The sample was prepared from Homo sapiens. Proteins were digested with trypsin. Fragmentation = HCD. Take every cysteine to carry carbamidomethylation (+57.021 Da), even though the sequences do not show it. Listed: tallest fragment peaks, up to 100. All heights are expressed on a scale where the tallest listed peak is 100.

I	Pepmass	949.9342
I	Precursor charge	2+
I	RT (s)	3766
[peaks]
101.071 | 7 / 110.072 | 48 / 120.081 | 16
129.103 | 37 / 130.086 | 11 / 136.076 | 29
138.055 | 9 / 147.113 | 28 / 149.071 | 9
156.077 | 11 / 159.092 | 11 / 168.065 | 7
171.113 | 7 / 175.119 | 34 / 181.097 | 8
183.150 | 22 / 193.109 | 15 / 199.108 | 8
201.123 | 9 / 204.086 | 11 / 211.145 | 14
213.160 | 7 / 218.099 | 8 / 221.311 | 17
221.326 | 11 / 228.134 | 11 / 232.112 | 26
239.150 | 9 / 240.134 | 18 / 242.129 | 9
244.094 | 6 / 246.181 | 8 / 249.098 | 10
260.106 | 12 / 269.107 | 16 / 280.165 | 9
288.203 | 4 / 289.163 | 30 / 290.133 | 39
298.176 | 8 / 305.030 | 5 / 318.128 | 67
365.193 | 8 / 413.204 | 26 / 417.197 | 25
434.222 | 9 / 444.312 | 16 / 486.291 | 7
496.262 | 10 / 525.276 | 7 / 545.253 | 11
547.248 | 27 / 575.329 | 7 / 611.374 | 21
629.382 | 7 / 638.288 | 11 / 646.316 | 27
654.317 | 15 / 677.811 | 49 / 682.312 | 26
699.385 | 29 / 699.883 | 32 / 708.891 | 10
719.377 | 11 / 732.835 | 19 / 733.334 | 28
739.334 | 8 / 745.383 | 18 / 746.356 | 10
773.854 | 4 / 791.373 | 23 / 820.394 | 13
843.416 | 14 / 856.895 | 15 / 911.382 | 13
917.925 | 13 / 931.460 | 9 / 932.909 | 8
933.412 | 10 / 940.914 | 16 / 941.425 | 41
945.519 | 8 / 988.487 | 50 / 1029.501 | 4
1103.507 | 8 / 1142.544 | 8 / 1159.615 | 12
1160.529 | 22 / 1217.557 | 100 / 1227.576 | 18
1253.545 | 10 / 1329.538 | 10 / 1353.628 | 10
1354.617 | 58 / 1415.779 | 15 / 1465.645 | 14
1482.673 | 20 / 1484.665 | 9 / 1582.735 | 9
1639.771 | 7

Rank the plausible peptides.
WMVQHGGDGWVVEENR - 0.99

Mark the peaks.
1217.557,y11
318.128,b2
1354.617,y12
988.487,y8
677.811,y12++
110.072,H immonium
941.425,precursor-NH3++
290.133,a2
175.119,y1
289.163,y2
733.334,y13-NH3++
547.248,y4
646.316,y5
682.312,b5
417.197,b3
791.373,y14++
1160.529,y10
1482.673,y13
745.383,y6
856.895,y15++
654.317,a5
1465.645,y13-NH3
911.382,b8
228.134,VQ internal
545.253,b4
159.092,W immonium
1253.545,b11
931.460,y7
365.193,VQH internal
739.334,b6
1103.507,y9
101.071,Q immonium
244.094,EN internal